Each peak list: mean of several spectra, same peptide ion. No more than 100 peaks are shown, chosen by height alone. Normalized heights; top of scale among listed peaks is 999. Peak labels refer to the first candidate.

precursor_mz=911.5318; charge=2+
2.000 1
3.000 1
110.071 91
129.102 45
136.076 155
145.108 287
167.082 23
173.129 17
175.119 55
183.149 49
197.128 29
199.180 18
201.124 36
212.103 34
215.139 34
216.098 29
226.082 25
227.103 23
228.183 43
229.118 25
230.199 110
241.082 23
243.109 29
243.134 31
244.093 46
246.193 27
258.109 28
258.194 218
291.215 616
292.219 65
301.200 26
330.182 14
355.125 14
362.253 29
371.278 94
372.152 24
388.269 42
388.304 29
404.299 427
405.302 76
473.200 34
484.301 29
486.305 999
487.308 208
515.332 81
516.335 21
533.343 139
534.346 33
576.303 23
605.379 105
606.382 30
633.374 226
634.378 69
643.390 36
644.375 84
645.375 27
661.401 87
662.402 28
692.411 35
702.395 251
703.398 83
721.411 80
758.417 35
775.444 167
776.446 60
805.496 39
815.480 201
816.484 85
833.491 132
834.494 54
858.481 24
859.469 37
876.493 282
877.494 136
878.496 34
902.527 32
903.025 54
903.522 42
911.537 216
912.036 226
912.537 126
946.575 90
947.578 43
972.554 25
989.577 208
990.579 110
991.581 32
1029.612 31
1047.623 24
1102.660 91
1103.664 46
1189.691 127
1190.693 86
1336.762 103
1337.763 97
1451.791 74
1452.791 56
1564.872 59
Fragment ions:
291.215	y1 +K[iTRAQ4plex]
404.299	y2 +I
533.343	y3 +E
661.401	y4 +Q
775.444	y5 +N
876.493	y6 +T
989.577	y7 +L
1102.660	y8 +L
1189.691	y9 +S
1336.762	y10 +F
1451.791	y11 +D
1564.872	y12 +L
258.194	b1 +[iTRAQ4plex]-L
371.278	b2 +L
486.305	b3 +D
633.374	b4 +F
833.491	b6 +SL
946.575	b7 +L
1047.623	b8 +T
515.332	y3-H2O
643.390	y4-H2O
644.375	y4-NH3
758.417	y5-NH3
858.481	y6-H2O
859.469	y6-NH3
972.554	y7-NH3
702.395	b5-H2O
815.480	b6-H2O
1029.612	b8-H2O
230.199	a1
605.379	a4
805.496	a6
902.527	precursor-H2O++
903.025	precursor-NH3++
911.537	precursor++
173.129	internal SL-CO
197.128	internal LT-H2O
201.124	internal SL
215.139	internal LT
216.098	internal TN
229.118	internal LD
243.109	internal NQ
243.134	internal EI
258.109	internal QE
372.152	internal NQE
473.200	internal TNQE
145.108	cleaved tag
292.219	y1 isotope
405.302	y2 isotope
487.308	b3 isotope
516.335	y3-H2O isotope
534.346	y3 isotope
606.382	a4 isotope
634.378	b4 isotope
645.375	y4-NH3 isotope
662.402	y4 isotope
703.398	b5-H2O isotope
776.446	y5 isotope
816.484	b6-H2O isotope
834.494	b6 isotope
877.494	y6 isotope
878.496	y6 2nd isotope
903.522	precursor-NH3++ isotope
912.036	precursor++ isotope
912.537	precursor++ 2nd isotope
947.578	b7 isotope
990.579	y7 isotope
991.581	y7 2nd isotope
1103.664	y8 isotope
1190.693	y9 isotope
1337.763	y10 isotope
1452.791	y11 isotope
Leading candidate: [iTRAQ4plex]-LLDFSLLTNQEIK[iTRAQ4plex] 99%
Mods: an iTRAQ 4-plex tag on the N-terminus and an iTRAQ 4-plex tag on K13
Chemical formula: C78[13C]6H140N18[15N]2O24
Calculated mass: 1821.0491 Da
Backbone bonds with an ion: 12 of 12
Source protein: Aminopeptidase P (APP, A0A144A2H0)
Location: 721-733
Residues whose order the peaks leave open: none

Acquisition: This sample is of Plasmodium falciparum origin. Peptide fragmentation: HCD.